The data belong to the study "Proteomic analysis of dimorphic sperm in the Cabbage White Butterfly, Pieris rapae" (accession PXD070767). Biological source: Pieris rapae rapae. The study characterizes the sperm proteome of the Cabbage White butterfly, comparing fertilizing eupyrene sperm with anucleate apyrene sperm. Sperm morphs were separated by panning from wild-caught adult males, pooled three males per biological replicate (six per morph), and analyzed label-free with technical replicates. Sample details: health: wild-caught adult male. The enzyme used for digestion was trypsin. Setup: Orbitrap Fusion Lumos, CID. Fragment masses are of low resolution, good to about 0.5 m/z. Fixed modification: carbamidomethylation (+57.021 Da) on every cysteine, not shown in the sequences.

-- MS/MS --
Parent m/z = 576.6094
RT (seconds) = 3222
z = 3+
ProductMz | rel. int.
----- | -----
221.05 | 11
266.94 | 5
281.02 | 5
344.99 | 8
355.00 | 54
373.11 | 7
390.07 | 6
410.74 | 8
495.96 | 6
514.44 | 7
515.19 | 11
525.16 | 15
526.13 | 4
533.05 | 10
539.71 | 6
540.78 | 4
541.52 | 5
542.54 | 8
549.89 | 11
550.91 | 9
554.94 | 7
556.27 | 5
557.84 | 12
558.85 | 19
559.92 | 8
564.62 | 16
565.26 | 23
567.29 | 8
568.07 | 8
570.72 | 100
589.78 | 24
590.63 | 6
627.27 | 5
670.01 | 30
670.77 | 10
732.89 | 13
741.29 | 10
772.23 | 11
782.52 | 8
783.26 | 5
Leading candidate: QGGFCENDHGGPLLVK
Probability correct: 90%
Precursor error: -1.9 ppm
Matched intensity: 44%
Bonds covered: 5 of 15
Observed mass: 1726.806 Da
Order taken from the database: Q1-G2, G3-F4, N7-D8, H9-K16
Peak assignments:
373.11 b4-NH3
390.07 b4
410.74 y8^2
525.16 y10^2
533.05 b5-NH3
570.72 precursor-H2O^3
589.78 y11^2
670.01 y12^2
732.89 b14-H2O^2
772.23 y14^2
782.52 b15-H2O^2